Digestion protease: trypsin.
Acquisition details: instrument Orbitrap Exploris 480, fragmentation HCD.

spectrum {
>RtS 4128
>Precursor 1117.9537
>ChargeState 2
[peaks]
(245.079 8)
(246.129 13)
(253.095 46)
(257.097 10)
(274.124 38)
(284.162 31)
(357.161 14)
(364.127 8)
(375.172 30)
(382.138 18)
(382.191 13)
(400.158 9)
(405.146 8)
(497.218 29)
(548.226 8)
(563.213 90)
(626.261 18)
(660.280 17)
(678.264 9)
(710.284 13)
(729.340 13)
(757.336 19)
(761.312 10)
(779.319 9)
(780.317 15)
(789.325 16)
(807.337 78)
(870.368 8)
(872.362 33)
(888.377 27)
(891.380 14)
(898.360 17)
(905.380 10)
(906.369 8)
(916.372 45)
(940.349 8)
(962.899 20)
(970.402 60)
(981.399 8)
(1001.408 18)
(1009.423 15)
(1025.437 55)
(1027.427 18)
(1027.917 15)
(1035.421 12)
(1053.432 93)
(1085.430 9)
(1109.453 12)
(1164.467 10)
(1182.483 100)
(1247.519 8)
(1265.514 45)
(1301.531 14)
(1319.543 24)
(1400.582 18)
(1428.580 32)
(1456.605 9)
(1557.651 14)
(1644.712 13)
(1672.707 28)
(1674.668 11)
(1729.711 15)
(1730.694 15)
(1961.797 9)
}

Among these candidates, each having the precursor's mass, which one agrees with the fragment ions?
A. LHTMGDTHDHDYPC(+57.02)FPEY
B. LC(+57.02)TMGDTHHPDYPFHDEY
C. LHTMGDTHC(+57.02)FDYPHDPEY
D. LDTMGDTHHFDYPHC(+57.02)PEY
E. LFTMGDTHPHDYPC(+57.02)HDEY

B, which is LC(+57.02)TMGDTHHPDYPFHDEY.

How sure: firm
Peak assignments: 563.21: y4, 710.28: y5, 807.34: y6, 970.40: y7, 1085.43: y8, 1182.48: y9, 1319.54: y10, 660.28: y10 2+, 1456.61: y11, 1557.65: y12, 1729.71: y14, 1961.80: y16, 981.40: y16 2+, 274.12: b2, 375.17: b3, 678.26: b6, 779.32: b7, 916.37: b8, 1053.43: b9, 1265.51: b11, 1428.58: b12, 1672.71: b14, 905.38: b15 2+, 962.90: b16 2+, 1027.43: b17 2+, 789.33: y6-H2O, 1164.47: y9-H2O, 1301.53: y10-H2O, 357.16: b3-H2O, 898.36: b8-H2O, 1035.42: b9-H2O, 246.13: a2, 888.38: a8, 1025.44: a9, 1400.58: a12, 1644.71: a14, 1109.45: prec-NH3 2+, 245.08: internal DE, 253.10: internal HD, 364.13: internal HDE-H2O, 382.14: internal HDE, 382.19: internal PFH, 405.15: internal TMGD, 497.22: internal PFHD, 626.26: internal PFHDE, 757.34: internal PDYPFH